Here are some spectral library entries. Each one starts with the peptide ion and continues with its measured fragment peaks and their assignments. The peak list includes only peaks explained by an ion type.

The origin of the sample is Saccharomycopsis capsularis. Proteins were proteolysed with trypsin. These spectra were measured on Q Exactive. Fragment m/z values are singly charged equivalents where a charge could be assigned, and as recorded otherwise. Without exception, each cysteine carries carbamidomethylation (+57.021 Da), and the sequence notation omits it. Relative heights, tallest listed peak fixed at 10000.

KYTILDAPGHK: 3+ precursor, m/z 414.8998
110.071/9940(immonium H) 129.102/6196(y1-H2O) 130.086/2543(y1-NH3) 136.075/5010(immonium Y) 147.113/1862(y1)
219.626/2139(y4++) 226.119/1594(APG internal) 266.159/1506(y2-H2O) 292.139/1951(PGH internal) 341.193/1957(y3)
438.243/10000(y4) 488.283/1281(b4-H2O) 506.293/2597(b4) 509.280/1652(y5) 624.303/1323(y6)
Certainty: 0.99

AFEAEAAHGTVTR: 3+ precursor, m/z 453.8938
102.055/883(immonium E) 110.071/2710(immonium H) 120.080/10000(immonium F) 173.091/909(EA-CO internal) 175.118/1183(y1)
183.075/677(EA-H2O internal) 191.117/5347(a2) 195.088/255(HG internal) 201.086/1384(EA internal) 219.112/823(b2)
249.121/500(FE-CO internal) 259.139/323(y2-NH3) 272.123/490(AEA internal) 277.116/258(FE internal) 326.677/323(y6-H2O++)
371.204/359(y7++) 406.718/637(y8++) 476.278/334(y4) 533.300/3562(y5) 670.356/4480(y6)
741.393/1047(y7) 812.430/969(y8) 923.459/482(y9-H2O) 941.479/350(y9) 1012.514/1082(y10)
1123.537/841(y11-H2O) 1141.552/531(y11)
Certainty: 0.99

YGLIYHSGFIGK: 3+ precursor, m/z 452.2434
110.071/1121(immonium H) 120.081/919(immonium F) 129.102/1158(y1-H2O) 130.086/608(y1-NH3) 136.075/10000(immonium Y)
143.117/943(GL-CO internal) 147.112/509(y1) 171.113/191(GL internal) 186.124/320(y2-H2O) 193.096/235(a2)
204.134/1724(y2) 221.092/599(b2) 284.196/294(GLI internal) 292.128/318(SGF internal) 301.129/615(YH internal)
317.214/231(y3) 429.184/385(HSGF internal) 446.229/227(b8++) 454.729/385(y8++) 521.303/229(y5)
608.338/1472(y6) 745.396/1970(y7) 908.448/861(y8)
Certainty: 0.99